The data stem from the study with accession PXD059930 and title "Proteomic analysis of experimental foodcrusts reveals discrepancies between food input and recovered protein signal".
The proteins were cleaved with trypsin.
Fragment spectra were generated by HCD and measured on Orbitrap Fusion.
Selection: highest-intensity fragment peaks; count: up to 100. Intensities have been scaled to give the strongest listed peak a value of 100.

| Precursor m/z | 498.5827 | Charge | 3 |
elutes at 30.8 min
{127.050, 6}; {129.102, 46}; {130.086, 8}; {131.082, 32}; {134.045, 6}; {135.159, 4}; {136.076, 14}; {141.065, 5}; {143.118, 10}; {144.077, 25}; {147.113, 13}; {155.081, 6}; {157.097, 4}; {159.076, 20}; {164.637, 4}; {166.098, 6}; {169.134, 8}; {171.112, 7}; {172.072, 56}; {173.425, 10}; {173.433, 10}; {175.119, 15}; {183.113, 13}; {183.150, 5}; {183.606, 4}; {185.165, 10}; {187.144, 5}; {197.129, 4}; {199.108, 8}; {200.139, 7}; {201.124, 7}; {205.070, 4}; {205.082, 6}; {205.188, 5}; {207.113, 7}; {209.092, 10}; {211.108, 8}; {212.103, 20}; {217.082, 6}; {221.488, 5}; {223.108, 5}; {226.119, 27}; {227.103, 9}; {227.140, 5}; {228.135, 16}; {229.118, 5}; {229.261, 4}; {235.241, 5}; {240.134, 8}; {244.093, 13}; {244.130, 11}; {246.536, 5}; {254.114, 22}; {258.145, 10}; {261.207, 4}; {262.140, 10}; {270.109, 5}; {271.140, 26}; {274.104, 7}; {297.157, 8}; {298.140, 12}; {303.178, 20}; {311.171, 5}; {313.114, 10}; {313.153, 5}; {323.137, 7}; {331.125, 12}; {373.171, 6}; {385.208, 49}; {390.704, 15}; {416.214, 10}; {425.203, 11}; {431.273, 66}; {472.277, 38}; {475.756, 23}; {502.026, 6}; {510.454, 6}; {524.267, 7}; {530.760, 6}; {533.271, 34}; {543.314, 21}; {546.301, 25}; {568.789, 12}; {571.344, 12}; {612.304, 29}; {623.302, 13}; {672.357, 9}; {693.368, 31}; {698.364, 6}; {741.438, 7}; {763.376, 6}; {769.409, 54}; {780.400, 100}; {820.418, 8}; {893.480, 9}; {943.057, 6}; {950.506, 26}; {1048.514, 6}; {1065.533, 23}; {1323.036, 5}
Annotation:
129.102: internal GV-CO
131.082: internal SA-CO
141.065: internal SA-H2O
143.118: internal GL-CO
144.077: a2
157.097: internal GV
159.076: internal SA
171.112: internal GL
172.072: b2
175.119: y1
183.113: internal LS-H2O
201.124: internal LS
240.134: internal VSA-H2O
244.093: internal ADG
244.130: internal DK
254.114: b3-NH3
258.145: internal VSA
271.140: b3
274.104: internal SAD
303.178: y3
331.125: internal SADG
373.171: internal VSAD
390.704: y7++
431.273: y4
475.756: y9++
524.267: y10-H2O++
533.271: y10++
546.301: y5
568.789: y11++
612.304: y12++
693.368: y6
763.376: y7-NH3
780.400: y7
893.480: y8
950.506: y9
1048.514: y10-NH3
1065.533: y10
Potential peptides:
#1 NGVSADGLSFDKGAR 0.99
Chemical formula: C62H100N20O23
Precursor mass error: -0.5 ppm
Explained intensity: 56%
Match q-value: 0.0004
Protein match: fructokinase (Q42645)